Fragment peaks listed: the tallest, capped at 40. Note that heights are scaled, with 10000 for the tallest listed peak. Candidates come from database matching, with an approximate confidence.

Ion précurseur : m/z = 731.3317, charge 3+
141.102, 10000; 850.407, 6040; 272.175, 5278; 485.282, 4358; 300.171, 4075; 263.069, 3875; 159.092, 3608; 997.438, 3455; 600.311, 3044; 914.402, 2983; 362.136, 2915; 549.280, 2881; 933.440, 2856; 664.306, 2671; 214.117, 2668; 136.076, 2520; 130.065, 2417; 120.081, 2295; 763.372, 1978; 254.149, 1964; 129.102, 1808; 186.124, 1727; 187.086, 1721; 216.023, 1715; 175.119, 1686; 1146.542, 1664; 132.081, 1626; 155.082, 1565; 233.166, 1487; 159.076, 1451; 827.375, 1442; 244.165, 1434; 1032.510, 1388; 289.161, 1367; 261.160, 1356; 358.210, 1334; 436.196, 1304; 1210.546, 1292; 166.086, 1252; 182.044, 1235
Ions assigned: 175.119 is y1 +R; 289.161 is y2 +N; 436.196 is y3 +M[Oxidation]; 549.280 is y4 +L; 664.306 is y5 +D; 827.375 is y6 +Y; 914.402 is y7 +S; 300.171 is b2 +IW; 485.282 is y4-CH4SO; 600.311 is y5-CH4SO; 763.372 is y6-CH4SO; 850.407 is y7-CH4SO; 997.438 is y8-CH4SO; 1210.546 is y10-CH4SO; 272.175 is a2; 136.076 is imm(Y); 159.092 is imm(W)
Ranking:
1. IWSSVDMVNVM[Oxidation]SYDLM[Oxidation]NR: low
2. IWSSVDM[Oxidation]VNVMSYDLM[Oxidation]NR: very low
The site of the modification is ambiguous.
Precursor neutral mass: 2190.973 Da

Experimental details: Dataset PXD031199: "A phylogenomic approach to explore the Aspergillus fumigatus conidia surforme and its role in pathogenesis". Trypsin shaving of 1e9 conidia for 5 min at 37 C, filtered, acidified, dried; nanoLC (C18, 90 min gradient) on Q Exactive HF, Top15 DDA, positive mode. Sample details: material: conidial surface peptides (trypsin shaving); medium: potato dextrose agar. Protease: trypsin. What were the spectra measured on? Q Exactive HF.